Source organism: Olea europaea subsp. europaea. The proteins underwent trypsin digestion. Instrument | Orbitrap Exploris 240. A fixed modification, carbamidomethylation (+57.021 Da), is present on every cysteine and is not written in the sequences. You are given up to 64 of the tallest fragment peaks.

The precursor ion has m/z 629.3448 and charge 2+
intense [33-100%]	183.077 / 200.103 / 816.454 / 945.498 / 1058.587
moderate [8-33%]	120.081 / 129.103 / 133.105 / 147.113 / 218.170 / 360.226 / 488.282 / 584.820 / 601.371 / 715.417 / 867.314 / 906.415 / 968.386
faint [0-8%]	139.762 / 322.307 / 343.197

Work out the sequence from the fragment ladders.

The precursor sits at m/z 629.3448 with charge 2+, so the neutral mass is 1256.675 Da.

From the C-terminus, the y series, with water plus one proton (19.018) as its origin:
y1 147.113: +128.095 = K
y3 360.226: +213.113 = perhaps G + R, or N + V (order unknown)
y4 488.282: +128.056 = Q
y5 601.371: +113.089 = L/I
y6 715.417: +114.046 = N
y7 816.454: +101.037 = T
y8 945.498: +129.044 = E
y9 1058.587: +113.089 = L/I
Whole peptide (MH+) minus the last y ion: 199.10 = perhaps A + Q (order unknown)

Reading, N- to C-terminus: [gap 199.10]LETNLQ[gap 213.113]K (unresolved stretches are given as masses). Leu and Ile weigh the same, so both are written L.

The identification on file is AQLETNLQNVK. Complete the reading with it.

The gap of 199.10 is AQ, calculated 199.096.
The gap of 213.113 is NV, calculated 213.111.
The peptide's calculated mass is 1256.672 Da.

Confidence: high
Fragment assignments: 147.113 (y1) | 360.226 (y3) | 488.282 (y4) | 601.371 (y5) | 715.417 (y6) | 816.454 (y7) | 945.498 (y8) | 1058.587 (y9) | 200.103 (b2) | 129.103 (y1-H2O) | 343.197 (y3-NH3) | 584.820 (y10-H2O++) | 183.077 (b2-NH3)